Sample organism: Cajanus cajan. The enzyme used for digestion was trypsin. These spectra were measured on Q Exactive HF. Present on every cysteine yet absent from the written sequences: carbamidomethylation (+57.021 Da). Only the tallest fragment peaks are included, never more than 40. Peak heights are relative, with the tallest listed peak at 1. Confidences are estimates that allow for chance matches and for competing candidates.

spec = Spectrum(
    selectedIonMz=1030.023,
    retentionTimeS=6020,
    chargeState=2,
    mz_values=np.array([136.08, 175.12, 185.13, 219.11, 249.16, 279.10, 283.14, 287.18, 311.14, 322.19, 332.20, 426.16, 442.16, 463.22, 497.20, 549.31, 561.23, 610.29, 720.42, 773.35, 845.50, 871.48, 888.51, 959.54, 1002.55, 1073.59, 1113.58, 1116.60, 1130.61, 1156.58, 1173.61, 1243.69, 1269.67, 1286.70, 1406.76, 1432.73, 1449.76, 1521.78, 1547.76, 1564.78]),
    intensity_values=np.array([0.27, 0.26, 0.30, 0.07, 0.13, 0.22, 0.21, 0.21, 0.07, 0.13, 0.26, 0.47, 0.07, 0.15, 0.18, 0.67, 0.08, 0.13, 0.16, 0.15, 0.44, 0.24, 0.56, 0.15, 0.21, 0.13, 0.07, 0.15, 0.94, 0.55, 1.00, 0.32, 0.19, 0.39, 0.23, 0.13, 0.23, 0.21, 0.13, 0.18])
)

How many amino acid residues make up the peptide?
Residue count: 18.

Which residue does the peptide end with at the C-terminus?
Arginine [R].

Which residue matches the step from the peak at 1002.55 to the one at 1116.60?
The gap is 114.05, which matches asparagine (N), residue mass 114.04.

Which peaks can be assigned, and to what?
y1 175.12, y2 322.19, y5 549.31, y6 720.42, y8 888.51, y9 1002.55, y10 1116.60, y11 1173.61, y12 1286.70, y13 1449.76, y14 1564.78, b2 185.13, b3 332.20, b5 610.29, b6 773.35, y8-17 871.48, y11-17 1156.58, y12-17 1269.67, y13-17 1432.73, y14-17 1547.76, internal AF 219.11, internal YD 279.10, internal FY-28 283.14, internal FY 311.14, internal FYD 426.16, internal YDY 442.16, internal AFYD 497.20, Imm-Y 136.08

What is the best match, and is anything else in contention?
* LAFYDYIGNNPAK(carb)GGLFR 90%

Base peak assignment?
m/z 1173.61, ion y11, the last 11 residues (GNNPAKGGLFR), charge 1+.

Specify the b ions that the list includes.
b2, b3, b5 and b6.